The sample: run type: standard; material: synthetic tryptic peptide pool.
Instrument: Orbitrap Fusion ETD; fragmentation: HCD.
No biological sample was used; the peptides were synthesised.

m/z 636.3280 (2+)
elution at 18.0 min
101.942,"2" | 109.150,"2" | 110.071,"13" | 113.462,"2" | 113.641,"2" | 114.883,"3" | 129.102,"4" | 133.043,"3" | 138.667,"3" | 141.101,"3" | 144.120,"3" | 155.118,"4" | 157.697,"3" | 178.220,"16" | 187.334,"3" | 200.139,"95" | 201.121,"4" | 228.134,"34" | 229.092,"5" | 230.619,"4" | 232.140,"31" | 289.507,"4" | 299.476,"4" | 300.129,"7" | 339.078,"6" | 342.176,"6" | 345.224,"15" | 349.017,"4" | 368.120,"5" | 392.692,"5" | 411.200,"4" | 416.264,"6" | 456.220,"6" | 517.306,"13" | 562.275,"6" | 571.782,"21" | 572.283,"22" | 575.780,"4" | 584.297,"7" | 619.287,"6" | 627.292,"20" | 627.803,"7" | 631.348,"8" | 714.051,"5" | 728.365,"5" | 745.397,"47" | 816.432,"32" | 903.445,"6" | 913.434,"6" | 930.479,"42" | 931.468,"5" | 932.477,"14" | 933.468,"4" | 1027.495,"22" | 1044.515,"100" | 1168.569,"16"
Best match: NINNANNTALGR
Estimated probability: 0.99
Other candidates: none in contention
Formula: C50H86N20O19
Precursor mass error: +2.9 ppm
Bond coverage: 9 of 11
Measured neutral mass: 1270.641 Da
Peptide ends: one end was not made by the enzyme
Stretches of unproven order: N1-I2, G11-R12
Annotation:
1044.515 → y10+
200.139 → a2+
745.397 → y7+
930.479 → y9+
228.134 → b2+
816.432 → y8+
232.140 → y2+
1027.495 → y10-NH3+
345.224 → y3+
517.306 → y5+
631.348 → y6+
300.129 → internal NNA
627.803 → prec-NH3++
416.264 → y4+
913.434 → y9-NH3+
342.176 → b3+
456.220 → b4+
728.365 → y7-NH3+
229.092 → internal NN
931.468 → y9+ M+1